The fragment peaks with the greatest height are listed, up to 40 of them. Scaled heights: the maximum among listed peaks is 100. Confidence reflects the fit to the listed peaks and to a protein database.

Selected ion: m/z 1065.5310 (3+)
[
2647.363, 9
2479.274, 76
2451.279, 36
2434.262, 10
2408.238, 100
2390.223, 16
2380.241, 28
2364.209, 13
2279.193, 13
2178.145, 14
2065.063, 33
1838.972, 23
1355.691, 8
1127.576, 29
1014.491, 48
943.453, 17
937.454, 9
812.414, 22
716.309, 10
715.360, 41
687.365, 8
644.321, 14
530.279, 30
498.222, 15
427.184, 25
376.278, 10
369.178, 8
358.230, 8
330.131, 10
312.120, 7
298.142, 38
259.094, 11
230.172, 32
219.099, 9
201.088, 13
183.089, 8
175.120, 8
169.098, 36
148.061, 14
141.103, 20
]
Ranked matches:
- [+229.1629]-QGDNAPMALVELVDRPEITEAPAEEAAE	confident, 99%
Modified residues: a TMT 6/10/11-plex tag on the N-terminus | Molecular formula: C133[13C]4H221N34[15N]O50S | Precursor error: +1.9 ppm | Intensity explained: 93% | Backbone bonds with an ion: 18 of 27 | Protein: Large ribosomal subunit protein bL17 (rplQ, Q0K646) | Order not shown by the fragments: G2-D3, V10-E11, L12-R15, P16-E17, P22-A23, E24-A26
Peak assignments:
141.103,int(AP-CO)
148.061,y1
169.098,int(AP)
201.088,y2-H2O
219.099,y2
230.172,intact tag
259.094,int(EE)
298.142,int(EAP)
312.120,int(AEE-H2O)
330.131,int(AEE)
358.230,b1
369.178,int(EAPA)
427.184,int(PAEE)
498.222,int(PAEEA)
530.279,b3
644.321,b4
687.365,a5
715.360,b5
716.309,y7
812.414,b6
943.453,b7
1014.491,b8
1127.576,b9
1355.691,b11
1838.972,b15
2065.063,b17
2178.145,b18
2279.193,b19
2380.241,a20
2390.223,b20-H2O
2408.238,b20
2451.279,a21
2479.274,b21
2647.363,b23

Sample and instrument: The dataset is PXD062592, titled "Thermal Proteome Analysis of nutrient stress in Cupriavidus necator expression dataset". Sample organism: Cupriavidus necator H16. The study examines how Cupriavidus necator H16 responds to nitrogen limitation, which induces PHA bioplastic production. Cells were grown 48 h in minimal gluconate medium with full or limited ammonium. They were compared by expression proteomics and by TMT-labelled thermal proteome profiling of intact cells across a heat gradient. Sample conditions: strain: H16; material: cells. The digesting enzyme was trypsin. The measurements were made on Q Exactive. These are deconvoluted peaks, so an ion of higher charge, the precursor included, can appear at its 1+ m/z.